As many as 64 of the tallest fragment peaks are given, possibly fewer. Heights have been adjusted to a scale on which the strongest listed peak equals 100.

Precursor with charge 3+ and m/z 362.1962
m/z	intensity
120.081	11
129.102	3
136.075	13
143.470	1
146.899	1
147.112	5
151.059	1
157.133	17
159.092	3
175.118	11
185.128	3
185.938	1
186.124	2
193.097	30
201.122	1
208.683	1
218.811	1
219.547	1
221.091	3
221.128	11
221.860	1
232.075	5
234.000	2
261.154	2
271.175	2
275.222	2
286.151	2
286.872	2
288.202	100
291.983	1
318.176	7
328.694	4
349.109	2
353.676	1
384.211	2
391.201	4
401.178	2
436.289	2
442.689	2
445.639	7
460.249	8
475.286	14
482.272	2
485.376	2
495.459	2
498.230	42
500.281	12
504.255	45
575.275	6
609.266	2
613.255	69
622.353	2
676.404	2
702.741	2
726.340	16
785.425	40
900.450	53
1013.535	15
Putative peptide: ALDERPDIR (prob. 0.99)
Modified residues: none
Bond coverage: 7 of 8
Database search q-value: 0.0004
Measured neutral mass: 1083.567 Da
Order taken from the database: P6-D7
Peak annotations:
* 288.20 = y2+
* 900.45 = y7+
* 498.23 = internal-DERP
* 785.43 = y6+
* 157.13 = a2+
* 1013.54 = y8+
* 500.28 = y4+
* 175.12 = y1+
* 328.69 = y5++
* 185.13 = b2+
* 271.18 = y2-NH3+
* 401.18 = internal-DER
* 286.15 = internal-ER
* 384.21 = y6-H2O++
* 482.27 = y4-H2O+

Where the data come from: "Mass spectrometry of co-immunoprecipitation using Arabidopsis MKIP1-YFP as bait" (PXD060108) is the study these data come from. Sample origin: Arabidopsis thaliana. Conditions of this sample: strain: Col-0; extract: anti-YFP co-immunoprecipitate. Enzyme: trypsin. MS/MS acquired on Q Exactive. Fragment m/z values are singly charged equivalents where a charge could be assigned, and as recorded otherwise.